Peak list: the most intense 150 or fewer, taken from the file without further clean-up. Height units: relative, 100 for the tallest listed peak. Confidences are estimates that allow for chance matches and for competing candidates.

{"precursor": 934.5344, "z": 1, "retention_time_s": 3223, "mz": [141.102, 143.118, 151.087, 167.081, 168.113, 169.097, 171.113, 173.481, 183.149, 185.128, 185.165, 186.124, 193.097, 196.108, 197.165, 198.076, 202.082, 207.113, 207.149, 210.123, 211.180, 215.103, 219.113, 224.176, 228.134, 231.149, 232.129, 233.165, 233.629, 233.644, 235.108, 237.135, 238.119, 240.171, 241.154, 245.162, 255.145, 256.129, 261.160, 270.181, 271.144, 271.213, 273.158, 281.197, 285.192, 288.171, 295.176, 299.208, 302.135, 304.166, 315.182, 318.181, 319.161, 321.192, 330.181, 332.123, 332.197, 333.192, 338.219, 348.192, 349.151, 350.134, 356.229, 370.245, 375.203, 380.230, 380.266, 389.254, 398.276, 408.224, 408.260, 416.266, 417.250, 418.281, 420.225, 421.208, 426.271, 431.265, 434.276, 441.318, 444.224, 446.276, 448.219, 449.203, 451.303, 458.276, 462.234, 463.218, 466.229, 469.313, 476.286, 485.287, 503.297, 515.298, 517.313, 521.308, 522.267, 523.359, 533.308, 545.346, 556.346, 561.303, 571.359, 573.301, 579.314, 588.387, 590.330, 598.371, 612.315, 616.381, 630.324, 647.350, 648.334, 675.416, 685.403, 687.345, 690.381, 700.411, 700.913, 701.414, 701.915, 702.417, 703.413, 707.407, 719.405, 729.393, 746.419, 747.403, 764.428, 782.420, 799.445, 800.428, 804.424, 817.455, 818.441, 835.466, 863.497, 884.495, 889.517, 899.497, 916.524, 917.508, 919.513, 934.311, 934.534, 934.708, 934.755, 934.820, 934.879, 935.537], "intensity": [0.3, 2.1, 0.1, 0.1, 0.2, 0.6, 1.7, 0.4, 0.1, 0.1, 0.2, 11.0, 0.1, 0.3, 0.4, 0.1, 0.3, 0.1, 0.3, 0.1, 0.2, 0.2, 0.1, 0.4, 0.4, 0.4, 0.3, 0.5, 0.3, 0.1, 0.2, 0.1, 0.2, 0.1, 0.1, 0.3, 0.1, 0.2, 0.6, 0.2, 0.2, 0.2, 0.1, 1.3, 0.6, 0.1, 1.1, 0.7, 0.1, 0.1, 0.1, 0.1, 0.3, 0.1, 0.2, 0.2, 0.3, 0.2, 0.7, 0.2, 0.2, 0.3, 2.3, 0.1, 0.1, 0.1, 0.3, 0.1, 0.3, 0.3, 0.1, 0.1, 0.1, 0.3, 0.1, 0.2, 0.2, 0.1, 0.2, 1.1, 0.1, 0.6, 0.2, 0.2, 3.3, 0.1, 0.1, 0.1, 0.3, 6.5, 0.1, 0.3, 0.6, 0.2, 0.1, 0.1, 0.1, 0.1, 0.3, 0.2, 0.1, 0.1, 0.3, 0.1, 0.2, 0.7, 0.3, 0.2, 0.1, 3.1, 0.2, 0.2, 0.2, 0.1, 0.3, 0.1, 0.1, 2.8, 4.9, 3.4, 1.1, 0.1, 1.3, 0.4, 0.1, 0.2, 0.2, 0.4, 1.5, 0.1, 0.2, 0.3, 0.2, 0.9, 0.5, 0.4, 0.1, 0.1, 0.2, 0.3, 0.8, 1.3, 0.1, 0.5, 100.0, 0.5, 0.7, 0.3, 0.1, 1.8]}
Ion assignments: a2 at 143.118, b2 at 171.113, int(GK) at 186.124, int(SN) at 202.082, int(FS-CO) at 207.113, b3 at 228.134, y2 at 232.129, int(IF-CO) at 233.165, int(FS) at 235.108, int(IF) at 261.160, int(VGK) at 285.192, int(GKI) at 299.208, y3 at 319.161, int(IFS-H2O) at 330.181, b4-H2O at 338.219, int(IFS) at 348.192, int(FSN) at 349.151, b4 at 356.229, int(KIF) at 389.254, int(VGKI) at 398.276, a5 at 441.318, int(GKIF) at 446.276, y4-H2O at 448.219, y4-NH3 at 449.203, b5-H2O at 451.303, int(IFSN) at 462.234, y4 at 466.229, b5 at 469.313, int(KIFS) at 476.286, y5-H2O at 561.303, y5 at 579.314, a6 at 588.387, b6-H2O at 598.371, b6 at 616.381, a7 at 675.416, b7-H2O at 685.403, y6-NH3 at 690.381, b7 at 703.413, y6 at 707.407, y7-H2O at 746.419, y7-NH3 at 747.403, y7 at 764.428, b8-H2O at 799.445, b8-NH3 at 800.428, b8 at 817.455, y8 at 863.497, parent-H2O at 916.524, parent-NH3 at 917.508, parent at 934.534
Rank 1: AVGKIFSNV (prob. 99%)
Modifications: none
Chemical formula: C43H71N11O12
Calculated monoisotopic mass: 933.5284 Da
Precursor mass error: -1.3 ppm
Matched intensity: 80%
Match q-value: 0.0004
From protein: Caveolin-1 (CAV1, Q03135)
Residues: 162-170
Species: Homo sapiens
Precursor neutral mass: 933.527 Da

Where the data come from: Origin (species): Homo sapiens. Experimental condition: run type: fraction series; strain: SK-N-MC expressing HLA-A*02:01; material: cells; health: Ewing sarcoma; treatment: interferon gamma; dose: 100 IU/mL; time: 24 h; extract: HLA class I peptides (bb7.2 immunoprecipitation); fraction: 10. The workflow contained no protease digestion step. The instrument in this experiment was Orbitrap Fusion; ions were fragmented by HCD.